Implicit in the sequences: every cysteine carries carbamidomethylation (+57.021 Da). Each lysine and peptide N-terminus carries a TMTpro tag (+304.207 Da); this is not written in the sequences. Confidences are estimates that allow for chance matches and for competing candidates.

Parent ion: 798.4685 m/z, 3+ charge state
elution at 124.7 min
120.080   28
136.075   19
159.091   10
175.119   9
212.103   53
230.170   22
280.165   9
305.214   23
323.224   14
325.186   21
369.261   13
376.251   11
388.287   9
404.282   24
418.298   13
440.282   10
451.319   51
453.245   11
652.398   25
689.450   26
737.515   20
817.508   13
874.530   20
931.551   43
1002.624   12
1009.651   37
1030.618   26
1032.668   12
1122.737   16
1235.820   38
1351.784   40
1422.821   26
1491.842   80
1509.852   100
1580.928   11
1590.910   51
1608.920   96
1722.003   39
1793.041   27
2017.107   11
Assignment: KPPTFGDASVIALELLN
Reliability: almost certain, 99%
Other possibilities: n/a
Mods: only the fixed ones | Monoisotopic mass: 2392.3863 Da | Mass error: -1.1 ppm | Share of listed intensity explained: 51% | Cleavages seen: 8 of 16 | From protein: ATP synthase F(1) complex subunit gamma, mitochondrial (Atp5f1c, Q91VR2) | Measured neutral mass: 2392.384 Da | Stretches of unproven order: P2-T4, F5-D7, L13-N17
Fragment assignments:
  737.515 b1
  369.261 b1 2+
  1032.668 b4
  1351.784 b7
  1422.821 b8
  1509.852 b9
  1608.920 b10
  1722.003 b11
  1793.041 b12
  1491.842 b9-H2O
  1590.910 b10-H2O
  1580.928 a10
  120.080 Imm-F
  305.214 cleaved tag

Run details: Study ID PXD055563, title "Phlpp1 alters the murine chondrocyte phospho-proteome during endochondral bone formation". The sample was prepared from Mus musculus. Experimental condition: material: chondrocytes; extract: total protein (unenriched); fraction: 01. The proteins had been digested by trypsin. Instrument | Orbitrap Fusion Lumos.